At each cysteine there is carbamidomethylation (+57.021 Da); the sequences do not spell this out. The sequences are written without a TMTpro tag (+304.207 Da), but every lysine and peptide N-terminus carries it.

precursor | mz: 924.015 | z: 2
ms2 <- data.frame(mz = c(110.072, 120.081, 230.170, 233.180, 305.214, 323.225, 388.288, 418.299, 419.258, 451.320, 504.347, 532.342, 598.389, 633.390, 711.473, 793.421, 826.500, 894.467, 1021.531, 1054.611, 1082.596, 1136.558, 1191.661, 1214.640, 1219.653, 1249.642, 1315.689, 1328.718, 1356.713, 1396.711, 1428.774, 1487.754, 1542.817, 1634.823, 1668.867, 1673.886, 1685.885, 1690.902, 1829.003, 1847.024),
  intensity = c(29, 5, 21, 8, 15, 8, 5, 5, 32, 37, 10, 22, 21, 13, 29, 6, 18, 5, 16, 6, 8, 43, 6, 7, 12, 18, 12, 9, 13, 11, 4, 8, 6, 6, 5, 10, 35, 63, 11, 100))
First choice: NITCEVDLFK
Confidence: firm, 99%
Other possibilities: none in contention
Mods: only the fixed ones; Monoisotopic mass: 1846.0156 Da; Intensity explained: 61%; Backbone bonds with an ion: 8 of 9; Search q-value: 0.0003; Protein: polyribonucleotide nucleotidyltransferase (PNPT1, A0A9F2RDT2); Residues: 386-395; Order not fixed by the main ion series: E5-V6
Marked peaks: 451.320 y1+ | 598.389 y2+ | 711.473 y3+ | 826.500 y4+ | 1054.611 y6+ | 1214.640 y7+ | 1315.689 y8+ | 1428.774 y9+ | 419.258 b1+ | 532.342 b2+ | 633.390 b3+ | 793.421 b4+ | 1021.531 b6+ | 1136.558 b7+ | 1249.642 b8+ | 1396.711 b9+ | 504.347 a2+ | 1847.024 p+ | 120.081 F immonium | 305.214 intact tag

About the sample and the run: Sample origin: Python bivittatus. Conditions of this sample: material: heart ventricle tissue; mixed: pooled feeding timepoints (TMT multiplex). The peptides result from digestion with trypsin. Spectra from Q Exactive HF-X. Where isotope peaks gave a fragment's charge, it was converted to its singly charged m/z.